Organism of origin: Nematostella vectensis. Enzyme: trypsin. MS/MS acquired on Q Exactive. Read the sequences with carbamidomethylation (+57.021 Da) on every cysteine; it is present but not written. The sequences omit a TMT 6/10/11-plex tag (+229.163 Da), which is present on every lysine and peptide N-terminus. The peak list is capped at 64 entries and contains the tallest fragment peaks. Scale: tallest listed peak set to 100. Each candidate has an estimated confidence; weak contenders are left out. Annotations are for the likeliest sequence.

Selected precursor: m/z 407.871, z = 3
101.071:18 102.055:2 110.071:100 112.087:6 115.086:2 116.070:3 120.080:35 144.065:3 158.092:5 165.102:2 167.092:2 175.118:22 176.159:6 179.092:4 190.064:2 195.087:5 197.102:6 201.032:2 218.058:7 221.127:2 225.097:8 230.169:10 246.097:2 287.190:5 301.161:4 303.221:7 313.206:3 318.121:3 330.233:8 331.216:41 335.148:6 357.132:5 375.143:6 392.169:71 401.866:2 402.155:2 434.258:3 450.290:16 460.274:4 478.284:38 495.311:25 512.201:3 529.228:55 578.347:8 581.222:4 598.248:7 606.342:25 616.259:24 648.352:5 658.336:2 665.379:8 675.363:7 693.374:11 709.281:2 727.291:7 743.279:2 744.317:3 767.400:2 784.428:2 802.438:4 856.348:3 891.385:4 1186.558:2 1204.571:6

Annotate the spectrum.
101.071 (imm. Q) | 110.071 (imm. H) | 112.087 (imm. R-NH3) | 120.080 (imm. F) | 158.092 (y1-NH3) | 167.092 (internal HG-CO) | 175.118 (y1) | 190.064 (internal GC-CO) | 195.087 (internal HG) | 197.102 (internal SH-CO) | 218.058 (internal GC) | 225.097 (internal SH) | 230.169 (tag ion) | 303.221 (a1) | 318.121 (y2-NH3) | 331.216 (b1) | 335.148 (y2) | 375.143 (y3-NH3) | 392.169 (y3) | 401.866 (precursor-H2O^3) | 450.290 (a2) | 460.274 (b2-H2O) | 478.284 (b2) | 512.201 (y4-NH3) | 529.228 (y4) | 578.347 (a3) | 598.248 (y5-H2O) | 606.342 (b3) | 616.259 (y5) | 665.379 (a4) | 675.363 (b4-H2O) | 693.374 (b4) | 727.291 (y6-NH3) | 744.317 (y6) | 891.385 (y7)

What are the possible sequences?
1. TFQSHGCR - 0.99

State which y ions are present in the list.
y1, y2, y3, y4, y5, y6 and y7.

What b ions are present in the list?
b1, b2, b3 and b4.